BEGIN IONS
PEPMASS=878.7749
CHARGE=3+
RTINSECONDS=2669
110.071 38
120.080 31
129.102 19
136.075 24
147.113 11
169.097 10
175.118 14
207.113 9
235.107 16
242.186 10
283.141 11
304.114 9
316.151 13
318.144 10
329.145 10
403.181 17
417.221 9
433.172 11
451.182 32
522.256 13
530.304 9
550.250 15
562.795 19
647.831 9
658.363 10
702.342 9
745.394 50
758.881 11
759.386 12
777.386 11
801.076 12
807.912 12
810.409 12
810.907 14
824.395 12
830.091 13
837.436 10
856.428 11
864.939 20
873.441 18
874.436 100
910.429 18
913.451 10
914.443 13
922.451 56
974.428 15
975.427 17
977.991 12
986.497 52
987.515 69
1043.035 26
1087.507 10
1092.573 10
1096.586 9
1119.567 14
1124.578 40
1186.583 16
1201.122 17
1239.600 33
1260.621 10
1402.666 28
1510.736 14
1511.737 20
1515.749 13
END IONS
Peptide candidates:
  FSTDVIKN[Deamidated]NVLYDHIESQIQNR: 0.90
  FSTDVIKNN[Deamidated]VLYDHIESQIQNR: 0.10
Calculated monoisotopic mass: 2633.3085 Da
Bonds covered: 18 of 21
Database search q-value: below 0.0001
Neutral mass: 2633.303 Da
Order not fixed by the main ion series: F1-S2, T3-D4, Q20-N21
Labelled peaks, taking the likeliest candidate: 874.436 -> y7, 987.515 -> y8, 922.451 -> y15 2+, 986.497 -> y16 2+, 745.394 -> y6, 1124.578 -> y9, 110.071 -> immonium H, 1239.600 -> y10, 451.182 -> b4, 120.080 -> immonium F, 1402.666 -> y11, 1043.035 -> y17 2+, 136.075 -> immonium Y, 864.939 -> y14 2+, 1511.737 -> b13 13C, 562.795 -> y9 2+, 403.181 -> int STDV, 235.107 -> b2, 550.250 -> b5, 175.118 -> y1, 1510.736 -> b13, 1119.567 -> b10, 522.256 -> a5, 1515.749 -> y12, 316.151 -> int TDV, 977.991 -> y16-NH3 2+, 807.912 -> y13 2+, 824.395 -> b14 2+, 856.428 -> y7-H2O, 433.172 -> b4-H2O, 318.144 -> b3-H2O, 329.145 -> int N[Deamidated]NV, 1092.573 -> y18 2+, 913.451 -> y15-H2O 2+, 242.186 -> int IK, 658.363 -> y5, 304.114 -> int STD, 417.221 -> y3, 530.304 -> y4, 207.113 -> a2

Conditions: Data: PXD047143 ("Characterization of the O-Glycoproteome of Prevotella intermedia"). Species of origin: Prevotella intermedia ATCC 25611 = DSM 20706. Sample details: strain: ATCC 25611. Digested with trypsin. Measurements were performed with Orbitrap Fusion Lumos as the instrument.